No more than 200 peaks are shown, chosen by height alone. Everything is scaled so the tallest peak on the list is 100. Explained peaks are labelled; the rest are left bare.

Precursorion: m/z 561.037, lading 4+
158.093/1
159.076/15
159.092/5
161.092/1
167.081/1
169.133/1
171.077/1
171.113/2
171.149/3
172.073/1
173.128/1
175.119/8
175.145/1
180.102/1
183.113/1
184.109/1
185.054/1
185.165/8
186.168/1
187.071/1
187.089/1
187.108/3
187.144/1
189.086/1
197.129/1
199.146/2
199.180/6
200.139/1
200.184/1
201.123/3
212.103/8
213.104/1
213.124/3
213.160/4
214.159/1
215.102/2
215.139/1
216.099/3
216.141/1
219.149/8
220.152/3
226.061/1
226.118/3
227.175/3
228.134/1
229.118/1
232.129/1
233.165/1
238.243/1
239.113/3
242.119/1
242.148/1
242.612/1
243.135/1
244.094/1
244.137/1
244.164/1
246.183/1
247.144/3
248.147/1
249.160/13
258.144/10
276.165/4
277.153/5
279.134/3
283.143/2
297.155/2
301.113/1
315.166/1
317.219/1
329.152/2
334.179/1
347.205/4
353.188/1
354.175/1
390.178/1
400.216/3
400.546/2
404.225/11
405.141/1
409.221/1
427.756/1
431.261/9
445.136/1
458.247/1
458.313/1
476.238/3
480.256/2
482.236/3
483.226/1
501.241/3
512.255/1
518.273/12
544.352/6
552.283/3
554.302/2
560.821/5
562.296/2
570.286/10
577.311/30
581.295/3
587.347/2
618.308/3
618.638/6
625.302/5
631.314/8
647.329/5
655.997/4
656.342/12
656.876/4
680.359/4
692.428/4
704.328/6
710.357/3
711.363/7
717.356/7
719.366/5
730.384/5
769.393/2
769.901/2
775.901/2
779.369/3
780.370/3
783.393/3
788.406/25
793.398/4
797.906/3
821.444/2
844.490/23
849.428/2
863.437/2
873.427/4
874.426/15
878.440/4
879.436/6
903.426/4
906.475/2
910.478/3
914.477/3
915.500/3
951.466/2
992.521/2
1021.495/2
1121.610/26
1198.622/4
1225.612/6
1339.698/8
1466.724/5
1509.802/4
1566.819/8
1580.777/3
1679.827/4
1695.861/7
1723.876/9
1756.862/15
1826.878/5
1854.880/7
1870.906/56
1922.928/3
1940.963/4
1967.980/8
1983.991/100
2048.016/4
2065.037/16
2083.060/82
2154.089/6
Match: no confident match
Observed mass: 2240.119 Da

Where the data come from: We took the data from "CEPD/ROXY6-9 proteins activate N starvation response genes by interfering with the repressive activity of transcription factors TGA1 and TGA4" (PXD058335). Organism(s): Arabidopsis thaliana. Roots labeled with 150 µM biotin for 1 h; streptavidin bead enrichment of biotinylated proteins, SDS-PAGE in-gel trypsin digest, C18 StageTip cleanup; nanoLC-MS/MS on Q Exactive HF, DDA top10 HCD. The sample: strain: Col-0; material: root; treatment: biotin 150 µM, 1 h; extract: streptavidin pull-down of biotinylated proteins. Proteins were subjected to digestion with trypsin. Run on Q Exactive HF. The peak lists were processed by MaxQuant, which moves fragments of known charge to their 1+ m/z.